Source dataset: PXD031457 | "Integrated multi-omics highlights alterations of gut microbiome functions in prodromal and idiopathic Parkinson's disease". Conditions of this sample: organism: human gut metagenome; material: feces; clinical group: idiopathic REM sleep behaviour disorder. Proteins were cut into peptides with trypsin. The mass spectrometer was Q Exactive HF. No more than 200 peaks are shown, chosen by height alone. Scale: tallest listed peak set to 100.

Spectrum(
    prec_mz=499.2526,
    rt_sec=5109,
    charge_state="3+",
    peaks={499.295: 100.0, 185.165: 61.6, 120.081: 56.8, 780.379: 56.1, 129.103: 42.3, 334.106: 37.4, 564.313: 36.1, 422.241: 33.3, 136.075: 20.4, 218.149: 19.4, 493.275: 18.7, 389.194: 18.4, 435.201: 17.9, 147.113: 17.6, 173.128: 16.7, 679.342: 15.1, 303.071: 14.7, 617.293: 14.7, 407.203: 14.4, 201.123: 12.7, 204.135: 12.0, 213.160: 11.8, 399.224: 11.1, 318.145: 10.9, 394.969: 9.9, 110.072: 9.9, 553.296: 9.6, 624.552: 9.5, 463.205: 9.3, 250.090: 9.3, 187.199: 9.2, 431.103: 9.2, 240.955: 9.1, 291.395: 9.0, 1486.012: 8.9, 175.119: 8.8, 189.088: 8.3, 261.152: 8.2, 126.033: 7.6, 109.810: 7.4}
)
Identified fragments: 120.081 -> immonium F, 129.103 -> y1-H2O, 147.113 -> y1, 185.165 -> a2, 201.123 -> y2-NH3, 213.160 -> b2, 218.149 -> y2, 318.145 -> int. M(ox)AV, 334.106 -> int. ADM(ox), 399.224 -> b4, 422.241 -> y4, 493.275 -> y5, 553.296 -> b6-CH4SO, 564.313 -> y6, 617.293 -> b6, 679.342 -> y7, 780.379 -> y8
Interpretation: VLADM(ox)AVTDAAGFAK (confidence 99%)
Modified residues: oxidation on M5
Monoisotopic mass: 1494.7388 Da
Precursor error: -1.9 ppm
Backbone bonds with an ion: 10 of 14
Neutral mass: 1494.736 Da